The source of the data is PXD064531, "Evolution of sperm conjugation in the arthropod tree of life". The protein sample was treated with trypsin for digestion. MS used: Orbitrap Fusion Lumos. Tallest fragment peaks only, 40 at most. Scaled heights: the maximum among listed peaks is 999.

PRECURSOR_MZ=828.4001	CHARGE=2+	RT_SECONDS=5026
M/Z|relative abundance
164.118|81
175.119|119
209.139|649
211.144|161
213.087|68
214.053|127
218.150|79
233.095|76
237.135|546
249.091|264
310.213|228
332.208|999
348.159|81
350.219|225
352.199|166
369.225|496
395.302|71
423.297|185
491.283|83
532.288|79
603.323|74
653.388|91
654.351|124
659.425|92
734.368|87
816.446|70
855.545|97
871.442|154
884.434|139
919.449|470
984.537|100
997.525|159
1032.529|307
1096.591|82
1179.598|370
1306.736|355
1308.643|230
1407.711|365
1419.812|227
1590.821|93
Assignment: TM(ox)VEFLGQMAYPPR
Confidence: confident
Modified residues: oxidation on M2
Explained intensity: 37%
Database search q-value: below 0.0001
Source protein: Cytosol aminopeptidase (g.22067, A0A1B6F8M8)
Residues the ladder does not order: T1-M2, G7-Q8
Assignments:
mz,ion
175.119,y1 +R
369.225,y3 +PP
532.288,y4 +Y
603.323,y5 +A
734.368,y6 +M
919.449,y8 +GQ
1032.529,y9 +L
1179.598,y10 +F
1308.643,y11 +E
1407.711,y12 +V
249.091,b2 +TM(ox)
348.159,b3 +V
352.199,y3-NH3
Probably mixed in: HVLPLVITEYSSVAK, 2+, precursor 828.47. Ions: y2 218.150, b2 237.135, b3 350.219, y5 491.283, y6 654.351, b6 659.425, y8 884.434, y9 997.525, y10 1096.591, y13 1419.812